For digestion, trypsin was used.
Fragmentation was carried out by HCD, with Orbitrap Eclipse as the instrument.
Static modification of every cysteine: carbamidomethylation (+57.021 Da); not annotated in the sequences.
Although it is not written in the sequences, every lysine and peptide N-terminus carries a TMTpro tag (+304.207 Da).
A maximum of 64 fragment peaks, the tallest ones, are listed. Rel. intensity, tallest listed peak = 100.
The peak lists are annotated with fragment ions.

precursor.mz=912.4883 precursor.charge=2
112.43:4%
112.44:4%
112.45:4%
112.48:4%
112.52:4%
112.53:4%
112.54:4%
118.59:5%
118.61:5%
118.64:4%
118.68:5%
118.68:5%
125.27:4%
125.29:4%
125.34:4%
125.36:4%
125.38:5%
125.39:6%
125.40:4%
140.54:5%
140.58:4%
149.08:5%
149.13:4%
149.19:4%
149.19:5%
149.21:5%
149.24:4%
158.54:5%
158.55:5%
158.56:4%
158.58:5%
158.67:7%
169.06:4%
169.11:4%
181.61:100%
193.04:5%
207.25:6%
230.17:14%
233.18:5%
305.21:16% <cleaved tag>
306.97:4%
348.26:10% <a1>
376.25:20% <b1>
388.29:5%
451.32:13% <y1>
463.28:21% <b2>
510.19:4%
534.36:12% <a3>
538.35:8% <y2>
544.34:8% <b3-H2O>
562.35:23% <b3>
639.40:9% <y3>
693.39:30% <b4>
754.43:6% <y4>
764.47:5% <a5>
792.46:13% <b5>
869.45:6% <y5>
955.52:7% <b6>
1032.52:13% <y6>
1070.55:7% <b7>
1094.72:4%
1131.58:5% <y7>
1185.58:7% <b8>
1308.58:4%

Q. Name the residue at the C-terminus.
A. Lysine, written K.

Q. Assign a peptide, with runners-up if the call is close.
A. ASVMVYDDTSK [99%]

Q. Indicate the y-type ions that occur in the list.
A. y1, y2, y3, y4, y5, y6 and y7.

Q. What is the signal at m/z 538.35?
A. The ion observed at m/z 538.35 is y2. It represents the last 2 residues (SK), charge 1+.

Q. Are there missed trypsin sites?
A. There are none.

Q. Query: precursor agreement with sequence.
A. Referenced to the computed m/z of 912.4889, the error is -0.6 ppm.